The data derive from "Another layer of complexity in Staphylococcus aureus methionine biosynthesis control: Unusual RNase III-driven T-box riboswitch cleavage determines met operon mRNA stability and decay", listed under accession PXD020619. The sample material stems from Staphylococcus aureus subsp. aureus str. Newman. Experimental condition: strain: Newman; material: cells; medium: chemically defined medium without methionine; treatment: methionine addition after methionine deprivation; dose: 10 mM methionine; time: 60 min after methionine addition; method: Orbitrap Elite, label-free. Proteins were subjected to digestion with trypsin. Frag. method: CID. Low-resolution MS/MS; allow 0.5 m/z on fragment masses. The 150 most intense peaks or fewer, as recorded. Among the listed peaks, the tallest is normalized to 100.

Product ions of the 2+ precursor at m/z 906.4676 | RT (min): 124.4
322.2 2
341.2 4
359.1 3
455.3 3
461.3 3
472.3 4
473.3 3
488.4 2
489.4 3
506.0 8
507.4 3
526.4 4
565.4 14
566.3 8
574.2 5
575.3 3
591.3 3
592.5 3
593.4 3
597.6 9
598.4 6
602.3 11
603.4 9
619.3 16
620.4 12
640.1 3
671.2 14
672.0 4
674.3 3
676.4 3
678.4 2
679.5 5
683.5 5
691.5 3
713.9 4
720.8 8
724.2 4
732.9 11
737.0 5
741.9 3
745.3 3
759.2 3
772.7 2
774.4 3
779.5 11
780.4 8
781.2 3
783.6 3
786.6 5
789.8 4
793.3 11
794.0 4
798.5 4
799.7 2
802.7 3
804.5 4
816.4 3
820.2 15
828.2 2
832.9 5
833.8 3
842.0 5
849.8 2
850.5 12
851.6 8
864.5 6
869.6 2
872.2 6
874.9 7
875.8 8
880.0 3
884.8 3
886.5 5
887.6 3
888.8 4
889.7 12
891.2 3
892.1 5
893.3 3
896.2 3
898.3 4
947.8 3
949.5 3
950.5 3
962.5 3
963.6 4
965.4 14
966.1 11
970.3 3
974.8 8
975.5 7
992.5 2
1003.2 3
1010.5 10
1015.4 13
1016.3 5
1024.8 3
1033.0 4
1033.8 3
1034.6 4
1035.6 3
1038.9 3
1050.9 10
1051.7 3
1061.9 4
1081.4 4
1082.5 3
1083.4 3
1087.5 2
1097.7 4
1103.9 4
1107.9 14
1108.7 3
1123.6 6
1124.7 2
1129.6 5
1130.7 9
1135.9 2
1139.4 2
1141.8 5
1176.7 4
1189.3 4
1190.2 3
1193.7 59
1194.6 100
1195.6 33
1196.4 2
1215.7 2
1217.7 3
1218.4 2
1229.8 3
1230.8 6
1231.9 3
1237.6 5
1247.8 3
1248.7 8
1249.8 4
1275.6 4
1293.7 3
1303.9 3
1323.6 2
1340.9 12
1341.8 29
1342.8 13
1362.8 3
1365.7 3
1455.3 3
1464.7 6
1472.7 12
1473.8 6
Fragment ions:
mz,ion
1193.7,y10
619.3,b5
565.4,y4
671.2,y11^2
1340.9,y11
850.5,y7
1472.7,b13-H2O
779.5,y6
602.3,b5-NH3
597.6,y10^2
851.6,y7 iso1
1176.7,y10-NH3
472.3,b4
341.2,b3
1247.8,b11
455.3,b4-NH3
1229.8,b11-H2O
962.5,b8
322.2,y2
678.4,y5
Possible identities: {"LNIMFPM[+15.9949]VATINEFR": 0.95}
Modifications: oxidation on M7; Calculated monoisotopic mass: 1810.9110 Da; Mass error: +5.3 ppm; Cleavages seen: 8 of 14; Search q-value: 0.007; Observed mass: 1810.921 Da; Order not shown by the fragments: L1-I3, P6-V8, N12-E13, F14-R15